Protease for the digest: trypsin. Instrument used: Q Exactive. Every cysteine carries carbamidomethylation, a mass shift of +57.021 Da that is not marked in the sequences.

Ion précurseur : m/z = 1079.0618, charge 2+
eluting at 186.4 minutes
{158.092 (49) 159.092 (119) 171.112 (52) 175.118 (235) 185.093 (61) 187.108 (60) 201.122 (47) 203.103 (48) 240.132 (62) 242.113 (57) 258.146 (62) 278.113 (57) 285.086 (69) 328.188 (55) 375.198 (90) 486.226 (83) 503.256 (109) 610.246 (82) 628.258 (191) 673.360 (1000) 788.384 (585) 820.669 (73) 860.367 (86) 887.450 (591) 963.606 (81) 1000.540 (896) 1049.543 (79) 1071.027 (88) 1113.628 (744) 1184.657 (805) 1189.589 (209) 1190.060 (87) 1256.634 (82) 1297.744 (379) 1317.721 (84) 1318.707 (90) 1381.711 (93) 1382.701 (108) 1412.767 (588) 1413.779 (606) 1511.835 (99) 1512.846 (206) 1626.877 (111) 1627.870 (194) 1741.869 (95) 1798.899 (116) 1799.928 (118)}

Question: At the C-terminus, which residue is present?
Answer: Arginine, R.

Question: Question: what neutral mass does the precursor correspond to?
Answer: The expression (m/z − 1.00728) × 2 evaluates to 2156.109 Da.

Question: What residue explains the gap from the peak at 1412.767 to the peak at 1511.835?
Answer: A difference of 99.068 is observed; it matches valine (V), residue mass 99.068.

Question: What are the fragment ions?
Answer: y1-NH3 158.092 | int GL 171.112 | y1 175.118 | int TT-H2O 185.093 | int TT 203.103 | b3-H2O 240.132 | b3 258.146 | int VDL 328.188 | y3 375.198 | y4-NH3 486.226 | y4 503.256 | b7-H2O 628.258 | y6 673.360 | y7 788.384 | b9 860.367 | y8 887.450 | y9 1000.540 | y10 1113.628 | y11 1184.657 | y12 1297.744 | y13 1412.767 | y13 13C 1413.779 | y14 1511.835 | y15 1626.877 | y15 13C 1627.870 | y16 1741.869 | y17 1798.899

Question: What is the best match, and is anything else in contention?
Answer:
  VGTTGDDVDLALLVDGLQAER 90%

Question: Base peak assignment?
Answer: The peak at m/z 673.360 is the ion y6, which here means the last 6 residues (GLQAER), charge 1+.

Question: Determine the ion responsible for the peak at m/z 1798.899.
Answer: mz=1798.899; ion=y17; description=the last 17 residues (GDDVDLALLVDGLQAER), charge 1+

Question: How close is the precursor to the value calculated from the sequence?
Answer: Compared with the calculated m/z (1079.0553), the error amounts to +6.0 ppm.